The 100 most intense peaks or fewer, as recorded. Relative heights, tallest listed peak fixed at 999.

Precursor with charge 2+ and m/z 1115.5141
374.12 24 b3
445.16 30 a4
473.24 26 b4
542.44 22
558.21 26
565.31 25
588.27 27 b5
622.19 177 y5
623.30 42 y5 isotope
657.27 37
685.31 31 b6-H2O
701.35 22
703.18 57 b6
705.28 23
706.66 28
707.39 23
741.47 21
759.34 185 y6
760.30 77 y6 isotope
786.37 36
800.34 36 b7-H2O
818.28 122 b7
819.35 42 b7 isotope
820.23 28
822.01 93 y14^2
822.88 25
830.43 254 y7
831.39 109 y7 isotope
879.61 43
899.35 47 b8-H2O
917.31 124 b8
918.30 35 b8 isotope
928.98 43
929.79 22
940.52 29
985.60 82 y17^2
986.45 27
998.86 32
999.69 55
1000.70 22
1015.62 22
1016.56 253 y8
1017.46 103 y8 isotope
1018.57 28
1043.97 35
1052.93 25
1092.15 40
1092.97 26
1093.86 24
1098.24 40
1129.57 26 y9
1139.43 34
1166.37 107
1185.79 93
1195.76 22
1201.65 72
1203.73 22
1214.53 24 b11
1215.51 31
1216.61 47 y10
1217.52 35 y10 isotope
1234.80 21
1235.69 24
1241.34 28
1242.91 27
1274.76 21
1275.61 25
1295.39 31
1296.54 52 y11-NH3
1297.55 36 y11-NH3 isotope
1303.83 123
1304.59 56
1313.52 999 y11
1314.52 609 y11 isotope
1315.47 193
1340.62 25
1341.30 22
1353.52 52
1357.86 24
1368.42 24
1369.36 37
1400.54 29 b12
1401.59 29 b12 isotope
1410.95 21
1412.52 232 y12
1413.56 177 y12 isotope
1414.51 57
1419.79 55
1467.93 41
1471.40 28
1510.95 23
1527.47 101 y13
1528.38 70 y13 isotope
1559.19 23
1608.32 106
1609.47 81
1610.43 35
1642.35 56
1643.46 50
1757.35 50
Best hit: MEIVDDDVPSLWAHGFQDR - 0.99
PTMs: none | Chemical formula: C98H144N26O32S | Precursor error: -1.1 ppm | Bond coverage: 13 of 18 | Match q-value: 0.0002 | Source protein: Beta-crystallin B3 (Crybb3, P02524) | Location: 129-147 | Precursor neutral mass: 2229.014 Da | Residues the ladder does not order: M1-E2, G15-R19

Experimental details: The sample was taken from Rattus norvegicus. Recorded for this sample: strain: Brown Norway; material: retina. The protein sample was treated with trypsin for digestion. The mass spectrometer was LTQ Orbitrap Velos. Fragment masses are of low resolution, good to about 0.5 m/z.